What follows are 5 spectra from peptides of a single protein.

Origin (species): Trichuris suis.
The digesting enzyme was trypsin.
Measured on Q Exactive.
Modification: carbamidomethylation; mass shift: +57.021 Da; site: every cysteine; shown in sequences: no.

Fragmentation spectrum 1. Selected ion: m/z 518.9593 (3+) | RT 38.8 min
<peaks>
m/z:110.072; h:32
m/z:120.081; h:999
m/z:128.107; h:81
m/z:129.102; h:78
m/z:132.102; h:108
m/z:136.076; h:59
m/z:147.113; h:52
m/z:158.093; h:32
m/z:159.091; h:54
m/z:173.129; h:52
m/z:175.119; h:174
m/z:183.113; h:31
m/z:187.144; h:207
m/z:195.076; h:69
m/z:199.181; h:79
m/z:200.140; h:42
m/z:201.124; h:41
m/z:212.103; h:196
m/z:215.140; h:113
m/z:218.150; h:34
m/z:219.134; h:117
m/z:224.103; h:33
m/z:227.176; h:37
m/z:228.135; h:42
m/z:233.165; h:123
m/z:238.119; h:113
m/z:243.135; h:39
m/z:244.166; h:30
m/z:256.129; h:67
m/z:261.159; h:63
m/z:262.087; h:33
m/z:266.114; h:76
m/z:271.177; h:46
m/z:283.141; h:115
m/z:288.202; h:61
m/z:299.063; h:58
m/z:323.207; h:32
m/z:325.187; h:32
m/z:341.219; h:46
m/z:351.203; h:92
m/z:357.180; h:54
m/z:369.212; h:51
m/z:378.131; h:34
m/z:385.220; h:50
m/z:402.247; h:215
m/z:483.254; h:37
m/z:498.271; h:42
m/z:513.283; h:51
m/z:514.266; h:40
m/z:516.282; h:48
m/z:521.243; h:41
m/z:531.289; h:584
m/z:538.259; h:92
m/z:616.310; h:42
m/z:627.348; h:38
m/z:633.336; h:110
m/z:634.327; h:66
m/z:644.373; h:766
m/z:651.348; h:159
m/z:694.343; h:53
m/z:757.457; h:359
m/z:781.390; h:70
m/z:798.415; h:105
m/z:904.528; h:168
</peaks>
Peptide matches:
* NPAPGTIFLLENLR, probability 99%
Ion assignments:
<peaks>
m/z:110.072; h:32; label:none
m/z:120.081; h:999; label:imm F
m/z:128.107; h:81; label:none
m/z:129.102; h:78; label:none
m/z:132.102; h:108; label:none
m/z:136.076; h:59; label:none
m/z:147.113; h:52; label:none
m/z:158.093; h:32; label:y_1-NH3+
m/z:159.091; h:54; label:none
m/z:173.129; h:52; label:none
m/z:175.119; h:174; label:y_1+
m/z:183.113; h:31; label:none
m/z:187.144; h:207; label:internal TI-CO
m/z:195.076; h:69; label:b_2-NH3+
m/z:199.181; h:79; label:internal LL-CO
m/z:200.140; h:42; label:internal NL-CO
m/z:201.124; h:41; label:none
m/z:212.103; h:196; label:b_2+
m/z:215.140; h:113; label:internal TI
m/z:218.150; h:34; label:none
m/z:219.134; h:117; label:none
m/z:224.103; h:33; label:none
m/z:227.176; h:37; label:internal LL
m/z:228.135; h:42; label:internal NL
m/z:233.165; h:123; label:internal IF-CO
m/z:238.119; h:113; label:internal PGT-H2O
m/z:243.135; h:39; label:internal LE
m/z:244.166; h:30; label:none
m/z:256.129; h:67; label:internal PGT
m/z:261.159; h:63; label:internal IF
m/z:262.087; h:33; label:none
m/z:266.114; h:76; label:b_3-NH3+
m/z:271.177; h:46; label:y_2-NH3+
m/z:283.141; h:115; label:b_3+
m/z:288.202; h:61; label:y_2+
m/z:299.063; h:58; label:none
m/z:323.207; h:32; label:none
m/z:325.187; h:32; label:none
m/z:341.219; h:46; label:none
m/z:351.203; h:92; label:none
m/z:357.180; h:54; label:internal LEN
m/z:369.212; h:51; label:internal PGTI
m/z:378.131; h:34; label:none
m/z:385.220; h:50; label:y_3-NH3+
m/z:402.247; h:215; label:y_3+
m/z:483.254; h:37; label:none
m/z:498.271; h:42; label:none
m/z:513.283; h:51; label:precursor-NH3+++
m/z:514.266; h:40; label:y_4-NH3+
m/z:516.282; h:48; label:internal PGTIF
m/z:521.243; h:41; label:none
m/z:531.289; h:584; label:y_4+
m/z:538.259; h:92; label:b_6+
m/z:616.310; h:42; label:none
m/z:627.348; h:38; label:y_5-NH3+
m/z:633.336; h:110; label:b_7-H2O+
m/z:634.327; h:66; label:none
m/z:644.373; h:766; label:y_5+
m/z:651.348; h:159; label:b_7+
m/z:694.343; h:53; label:none
m/z:757.457; h:359; label:y_6+
m/z:781.390; h:70; label:b_8-NH3+
m/z:798.415; h:105; label:b_8+
m/z:904.528; h:168; label:y_7+
</peaks>

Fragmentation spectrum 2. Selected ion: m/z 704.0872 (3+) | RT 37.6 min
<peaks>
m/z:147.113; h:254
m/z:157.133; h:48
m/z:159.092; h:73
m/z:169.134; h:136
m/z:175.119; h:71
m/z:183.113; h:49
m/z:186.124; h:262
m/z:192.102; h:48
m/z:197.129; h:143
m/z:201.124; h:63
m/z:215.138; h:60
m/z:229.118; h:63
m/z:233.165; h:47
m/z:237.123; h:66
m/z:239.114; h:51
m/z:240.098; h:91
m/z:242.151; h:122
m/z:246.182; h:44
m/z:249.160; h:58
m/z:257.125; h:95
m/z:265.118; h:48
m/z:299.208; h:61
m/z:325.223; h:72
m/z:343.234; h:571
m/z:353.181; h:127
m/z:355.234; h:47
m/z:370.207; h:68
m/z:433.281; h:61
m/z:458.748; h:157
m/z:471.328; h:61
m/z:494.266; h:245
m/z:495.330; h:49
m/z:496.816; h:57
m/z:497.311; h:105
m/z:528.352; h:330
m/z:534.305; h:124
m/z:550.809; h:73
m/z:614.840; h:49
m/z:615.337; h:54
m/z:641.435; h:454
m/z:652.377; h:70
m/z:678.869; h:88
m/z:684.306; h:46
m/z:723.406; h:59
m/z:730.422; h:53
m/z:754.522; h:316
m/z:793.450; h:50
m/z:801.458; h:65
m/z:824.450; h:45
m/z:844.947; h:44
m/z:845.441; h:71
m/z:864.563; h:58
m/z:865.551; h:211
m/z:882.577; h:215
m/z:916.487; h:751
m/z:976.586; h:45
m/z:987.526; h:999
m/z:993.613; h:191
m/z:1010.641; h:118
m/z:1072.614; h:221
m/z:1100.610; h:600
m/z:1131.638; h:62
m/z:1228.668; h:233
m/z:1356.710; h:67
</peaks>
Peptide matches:
* YTLRPVADALQQLLGKPVK, probability 99%
Ion assignments:
<peaks>
m/z:147.113; h:254; label:y_1+
m/z:157.133; h:48; label:none
m/z:159.092; h:73; label:none
m/z:169.134; h:136; label:internal PV-CO
m/z:175.119; h:71; label:none
m/z:183.113; h:49; label:none
m/z:186.124; h:262; label:internal GK
m/z:192.102; h:48; label:none
m/z:197.129; h:143; label:internal PV
m/z:201.124; h:63; label:none
m/z:215.138; h:60; label:internal TL
m/z:229.118; h:63; label:none
m/z:233.165; h:47; label:none
m/z:237.123; h:66; label:a_2+
m/z:239.114; h:51; label:none
m/z:240.098; h:91; label:none
m/z:242.151; h:122; label:internal LQ
m/z:246.182; h:44; label:y_2+
m/z:249.160; h:58; label:none
m/z:257.125; h:95; label:internal QQ
m/z:265.118; h:48; label:b_2+
m/z:299.208; h:61; label:internal LGK
m/z:325.223; h:72; label:y_3-H2O+
m/z:343.234; h:571; label:y_3+
m/z:353.181; h:127; label:none
m/z:355.234; h:47; label:internal QLL
m/z:370.207; h:68; label:internal LQQ
m/z:433.281; h:61; label:y_8-NH3++
m/z:458.748; h:157; label:b_8++
m/z:471.328; h:61; label:y_4+
m/z:494.266; h:245; label:b_9++
m/z:495.330; h:49; label:none
m/z:496.816; h:57; label:none
m/z:497.311; h:105; label:y_9-NH3++
m/z:528.352; h:330; label:y_5+
m/z:534.305; h:124; label:b_4+
m/z:550.809; h:73; label:b_10++
m/z:614.840; h:49; label:b_11++
m/z:615.337; h:54; label:b_11++ isotope
m/z:641.435; h:454; label:y_6+
m/z:652.377; h:70; label:none
m/z:678.869; h:88; label:b_12++
m/z:684.306; h:46; label:none
m/z:723.406; h:59; label:none
m/z:730.422; h:53; label:b_6+
m/z:754.522; h:316; label:y_7+
m/z:793.450; h:50; label:none
m/z:801.458; h:65; label:b_7+
m/z:824.450; h:45; label:none
m/z:844.947; h:44; label:none
m/z:845.441; h:71; label:none
m/z:864.563; h:58; label:none
m/z:865.551; h:211; label:y_8-NH3+
m/z:882.577; h:215; label:y_8+
m/z:916.487; h:751; label:b_8+
m/z:976.586; h:45; label:none
m/z:987.526; h:999; label:b_9+
m/z:993.613; h:191; label:y_9-NH3+
m/z:1010.641; h:118; label:y_9+
m/z:1072.614; h:221; label:a_10+
m/z:1100.610; h:600; label:b_10+
m/z:1131.638; h:62; label:none
m/z:1228.668; h:233; label:b_11+
m/z:1356.710; h:67; label:none
</peaks>

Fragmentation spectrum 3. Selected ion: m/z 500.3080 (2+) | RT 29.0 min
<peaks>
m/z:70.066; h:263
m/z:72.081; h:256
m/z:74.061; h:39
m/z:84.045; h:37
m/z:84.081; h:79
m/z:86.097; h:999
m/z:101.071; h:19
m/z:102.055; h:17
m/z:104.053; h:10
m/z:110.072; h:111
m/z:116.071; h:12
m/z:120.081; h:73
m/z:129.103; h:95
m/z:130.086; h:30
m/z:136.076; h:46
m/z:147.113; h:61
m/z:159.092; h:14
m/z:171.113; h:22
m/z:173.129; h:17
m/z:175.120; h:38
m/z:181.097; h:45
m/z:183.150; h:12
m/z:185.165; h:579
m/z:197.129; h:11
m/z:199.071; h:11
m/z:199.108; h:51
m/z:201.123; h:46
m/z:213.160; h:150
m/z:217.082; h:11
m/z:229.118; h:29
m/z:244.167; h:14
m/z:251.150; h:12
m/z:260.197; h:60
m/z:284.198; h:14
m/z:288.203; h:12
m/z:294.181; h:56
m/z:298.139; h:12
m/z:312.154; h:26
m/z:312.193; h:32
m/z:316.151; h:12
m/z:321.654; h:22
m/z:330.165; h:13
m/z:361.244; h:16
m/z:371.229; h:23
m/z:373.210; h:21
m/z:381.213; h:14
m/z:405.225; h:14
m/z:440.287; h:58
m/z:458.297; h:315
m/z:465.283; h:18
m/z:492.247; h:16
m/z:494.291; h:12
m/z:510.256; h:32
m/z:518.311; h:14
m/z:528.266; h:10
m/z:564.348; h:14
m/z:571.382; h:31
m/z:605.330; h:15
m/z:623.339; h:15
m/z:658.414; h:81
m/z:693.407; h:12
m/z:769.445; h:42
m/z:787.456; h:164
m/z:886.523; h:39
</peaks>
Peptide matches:
* IVESLPTIK, probability 99%
Ion assignments:
<peaks>
m/z:70.066; h:263; label:imm P
m/z:72.081; h:256; label:imm V
m/z:74.061; h:39; label:imm T
m/z:84.045; h:37; label:imm E-H2O
m/z:84.081; h:79; label:imm K-NH3
m/z:86.097; h:999; label:imm L/I
m/z:101.071; h:19; label:none
m/z:102.055; h:17; label:imm E
m/z:104.053; h:10; label:none
m/z:110.072; h:111; label:none
m/z:116.071; h:12; label:none
m/z:120.081; h:73; label:none
m/z:129.103; h:95; label:y_1-H2O+
m/z:130.086; h:30; label:y_1-NH3+
m/z:136.076; h:46; label:none
m/z:147.113; h:61; label:y_1+
m/z:159.092; h:14; label:none
m/z:171.113; h:22; label:internal PT-CO
m/z:173.129; h:17; label:internal SL-CO
m/z:175.120; h:38; label:none
m/z:181.097; h:45; label:internal PT-H2O
m/z:183.150; h:12; label:none
m/z:185.165; h:579; label:a_2+
m/z:197.129; h:11; label:none
m/z:199.071; h:11; label:internal ES-H2O
m/z:199.108; h:51; label:internal PT
m/z:201.123; h:46; label:internal SL
m/z:213.160; h:150; label:b_2+
m/z:217.082; h:11; label:internal ES
m/z:229.118; h:29; label:internal VE
m/z:244.167; h:14; label:none
m/z:251.150; h:12; label:none
m/z:260.197; h:60; label:y_2+
m/z:284.198; h:14; label:none
m/z:288.203; h:12; label:none
m/z:294.181; h:56; label:internal LPT-H2O
m/z:298.139; h:12; label:internal VES-H2O
m/z:312.154; h:26; label:internal ESL-H2O
m/z:312.193; h:32; label:internal LPT
m/z:316.151; h:12; label:internal VES
m/z:321.654; h:22; label:none
m/z:330.165; h:13; label:internal ESL
m/z:361.244; h:16; label:y_3+
m/z:371.229; h:23; label:none
m/z:373.210; h:21; label:none
m/z:381.213; h:14; label:none
m/z:405.225; h:14; label:none
m/z:440.287; h:58; label:y_4-H2O+
m/z:458.297; h:315; label:y_4+
m/z:465.283; h:18; label:none
m/z:492.247; h:16; label:none
m/z:494.291; h:12; label:none
m/z:510.256; h:32; label:none
m/z:518.311; h:14; label:none
m/z:528.266; h:10; label:none
m/z:564.348; h:14; label:none
m/z:571.382; h:31; label:y_5+
m/z:605.330; h:15; label:none
m/z:623.339; h:15; label:none
m/z:658.414; h:81; label:y_6+
m/z:693.407; h:12; label:none
m/z:769.445; h:42; label:y_7-H2O+
m/z:787.456; h:164; label:y_7+
m/z:886.523; h:39; label:y_8+
</peaks>

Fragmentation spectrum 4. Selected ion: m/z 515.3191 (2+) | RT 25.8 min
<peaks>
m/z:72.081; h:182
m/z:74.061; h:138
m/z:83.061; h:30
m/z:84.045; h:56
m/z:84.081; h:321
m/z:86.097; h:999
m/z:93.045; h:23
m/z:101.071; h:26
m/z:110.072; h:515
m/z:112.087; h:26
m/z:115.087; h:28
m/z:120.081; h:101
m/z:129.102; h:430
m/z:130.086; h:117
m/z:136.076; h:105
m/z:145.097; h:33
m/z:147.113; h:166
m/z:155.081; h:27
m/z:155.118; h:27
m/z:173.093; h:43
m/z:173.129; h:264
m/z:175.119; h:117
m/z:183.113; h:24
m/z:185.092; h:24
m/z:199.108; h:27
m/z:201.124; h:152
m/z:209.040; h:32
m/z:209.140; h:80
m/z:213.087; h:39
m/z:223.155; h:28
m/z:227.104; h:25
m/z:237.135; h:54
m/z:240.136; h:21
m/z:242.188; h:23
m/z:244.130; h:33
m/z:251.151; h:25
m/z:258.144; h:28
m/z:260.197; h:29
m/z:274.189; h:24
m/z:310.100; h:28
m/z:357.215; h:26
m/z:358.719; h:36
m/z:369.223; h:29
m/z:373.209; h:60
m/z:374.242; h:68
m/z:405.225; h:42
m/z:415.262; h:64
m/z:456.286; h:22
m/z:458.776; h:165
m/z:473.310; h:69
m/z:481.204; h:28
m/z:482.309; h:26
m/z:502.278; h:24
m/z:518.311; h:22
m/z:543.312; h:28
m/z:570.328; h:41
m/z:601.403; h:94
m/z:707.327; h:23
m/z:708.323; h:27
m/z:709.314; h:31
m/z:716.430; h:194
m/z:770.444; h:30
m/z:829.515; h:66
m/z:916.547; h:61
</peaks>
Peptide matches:
* LSIDKVNLK, probability 99%
Ion assignments:
<peaks>
m/z:72.081; h:182; label:imm V
m/z:74.061; h:138; label:none
m/z:83.061; h:30; label:none
m/z:84.045; h:56; label:none
m/z:84.081; h:321; label:imm K-NH3
m/z:86.097; h:999; label:imm L/I
m/z:93.045; h:23; label:none
m/z:101.071; h:26; label:none
m/z:110.072; h:515; label:none
m/z:112.087; h:26; label:none
m/z:115.087; h:28; label:none
m/z:120.081; h:101; label:none
m/z:129.102; h:430; label:y_1-H2O+
m/z:130.086; h:117; label:y_1-NH3+
m/z:136.076; h:105; label:none
m/z:145.097; h:33; label:none
m/z:147.113; h:166; label:y_1+
m/z:155.081; h:27; label:none
m/z:155.118; h:27; label:none
m/z:173.093; h:43; label:none
m/z:173.129; h:264; label:a_2+
m/z:175.119; h:117; label:none
m/z:183.113; h:24; label:b_2-H2O+
m/z:185.092; h:24; label:none
m/z:199.108; h:27; label:none
m/z:201.124; h:152; label:b_2+
m/z:209.040; h:32; label:none
m/z:209.140; h:80; label:none
m/z:213.087; h:39; label:none
m/z:223.155; h:28; label:none
m/z:227.104; h:25; label:none
m/z:237.135; h:54; label:none
m/z:240.136; h:21; label:none
m/z:242.188; h:23; label:y_2-H2O+
m/z:244.130; h:33; label:internal DK
m/z:251.151; h:25; label:none
m/z:258.144; h:28; label:none
m/z:260.197; h:29; label:y_2+
m/z:274.189; h:24; label:none
m/z:310.100; h:28; label:none
m/z:357.215; h:26; label:y_3-NH3+
m/z:358.719; h:36; label:y_6++
m/z:369.223; h:29; label:none
m/z:373.209; h:60; label:none
m/z:374.242; h:68; label:y_3+
m/z:405.225; h:42; label:none
m/z:415.262; h:64; label:y_7++
m/z:456.286; h:22; label:y_4-NH3+
m/z:458.776; h:165; label:y_8++
m/z:473.310; h:69; label:y_4+
m/z:481.204; h:28; label:none
m/z:482.309; h:26; label:none
m/z:502.278; h:24; label:none
m/z:518.311; h:22; label:none
m/z:543.312; h:28; label:none
m/z:570.328; h:41; label:none
m/z:601.403; h:94; label:y_5+
m/z:707.327; h:23; label:none
m/z:708.323; h:27; label:none
m/z:709.314; h:31; label:none
m/z:716.430; h:194; label:y_6+
m/z:770.444; h:30; label:b_7+
m/z:829.515; h:66; label:y_7+
m/z:916.547; h:61; label:y_8+
</peaks>

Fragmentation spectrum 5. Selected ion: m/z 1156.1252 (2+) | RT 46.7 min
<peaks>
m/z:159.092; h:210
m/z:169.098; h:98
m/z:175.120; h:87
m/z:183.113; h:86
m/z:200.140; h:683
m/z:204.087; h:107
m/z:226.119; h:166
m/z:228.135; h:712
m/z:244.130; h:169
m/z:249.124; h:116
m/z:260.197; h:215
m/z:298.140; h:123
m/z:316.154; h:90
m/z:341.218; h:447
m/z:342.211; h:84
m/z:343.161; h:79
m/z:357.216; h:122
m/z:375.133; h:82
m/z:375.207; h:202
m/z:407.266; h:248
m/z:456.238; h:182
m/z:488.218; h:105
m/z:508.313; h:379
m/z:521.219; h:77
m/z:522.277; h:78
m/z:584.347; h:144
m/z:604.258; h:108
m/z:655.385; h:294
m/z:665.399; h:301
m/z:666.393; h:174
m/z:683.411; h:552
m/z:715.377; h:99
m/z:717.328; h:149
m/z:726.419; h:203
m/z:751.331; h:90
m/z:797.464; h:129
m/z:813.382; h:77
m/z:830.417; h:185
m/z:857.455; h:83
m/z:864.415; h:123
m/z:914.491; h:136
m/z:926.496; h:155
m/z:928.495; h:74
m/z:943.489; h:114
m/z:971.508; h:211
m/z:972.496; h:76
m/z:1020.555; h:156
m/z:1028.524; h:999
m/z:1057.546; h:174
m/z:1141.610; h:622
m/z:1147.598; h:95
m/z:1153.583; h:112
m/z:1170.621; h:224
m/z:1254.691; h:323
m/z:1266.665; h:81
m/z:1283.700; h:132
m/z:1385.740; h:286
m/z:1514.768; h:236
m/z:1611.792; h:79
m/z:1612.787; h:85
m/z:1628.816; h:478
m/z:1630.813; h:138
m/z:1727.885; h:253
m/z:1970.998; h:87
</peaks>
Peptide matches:
* NLLDKVNEMIIGGGMAFTFLK, probability 90%
Ion assignments:
<peaks>
m/z:159.092; h:210; label:none
m/z:169.098; h:98; label:none
m/z:175.120; h:87; label:none
m/z:183.113; h:86; label:none
m/z:200.140; h:683; label:a_2+
m/z:204.087; h:107; label:none
m/z:226.119; h:166; label:none
m/z:228.135; h:712; label:b_2+
m/z:244.130; h:169; label:internal DK
m/z:249.124; h:116; label:internal FT
m/z:260.197; h:215; label:y_2+
m/z:298.140; h:123; label:none
m/z:316.154; h:90; label:none
m/z:341.218; h:447; label:b_3+
m/z:342.211; h:84; label:internal KVN
m/z:343.161; h:79; label:internal VNE
m/z:357.216; h:122; label:internal LDK
m/z:375.133; h:82; label:internal NEM
m/z:375.207; h:202; label:none
m/z:407.266; h:248; label:y_3+
m/z:456.238; h:182; label:none
m/z:488.218; h:105; label:internal NEMI
m/z:508.313; h:379; label:y_4+
m/z:521.219; h:77; label:none
m/z:522.277; h:78; label:none
m/z:584.347; h:144; label:b_5+
m/z:604.258; h:108; label:none
m/z:655.385; h:294; label:y_5+
m/z:665.399; h:301; label:b_6-H2O+
m/z:666.393; h:174; label:none
m/z:683.411; h:552; label:b_6+
m/z:715.377; h:99; label:none
m/z:717.328; h:149; label:none
m/z:726.419; h:203; label:y_6+
m/z:751.331; h:90; label:none
m/z:797.464; h:129; label:none
m/z:813.382; h:77; label:none
m/z:830.417; h:185; label:none
m/z:857.455; h:83; label:y_7+
m/z:864.415; h:123; label:none
m/z:914.491; h:136; label:none
m/z:926.496; h:155; label:b_8+
m/z:928.495; h:74; label:y_17++
m/z:943.489; h:114; label:none
m/z:971.508; h:211; label:y_9+
m/z:972.496; h:76; label:none
m/z:1020.555; h:156; label:none
m/z:1028.524; h:999; label:y_10+
m/z:1057.546; h:174; label:b_9+
m/z:1141.610; h:622; label:y_11+
m/z:1147.598; h:95; label:precursor-NH3++
m/z:1153.583; h:112; label:b_10-NH3+
m/z:1170.621; h:224; label:b_10+
m/z:1254.691; h:323; label:y_12+
m/z:1266.665; h:81; label:b_11-NH3+
m/z:1283.700; h:132; label:b_11+
m/z:1385.740; h:286; label:y_13+
m/z:1514.768; h:236; label:y_14+
m/z:1611.792; h:79; label:y_15-NH3+
m/z:1612.787; h:85; label:y_15-NH3+ isotope
m/z:1628.816; h:478; label:y_15+
m/z:1630.813; h:138; label:none
m/z:1727.885; h:253; label:y_16+
m/z:1970.998; h:87; label:y_18+
</peaks>

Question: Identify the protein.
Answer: Phosphoglycerate kinase (M513_03055, A0A085MFD5).

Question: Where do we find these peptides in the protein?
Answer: LSIDKVNLK (6-14), IVESLPTIK (39-47), YTLRPVADALQQLLGKPVK (74-92), NPAPGTIFLLENLR (108-121), NLLDKVNEMIIGGGMAFTFLK (224-244).

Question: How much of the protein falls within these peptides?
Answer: Covered residues: 72/417 (17%).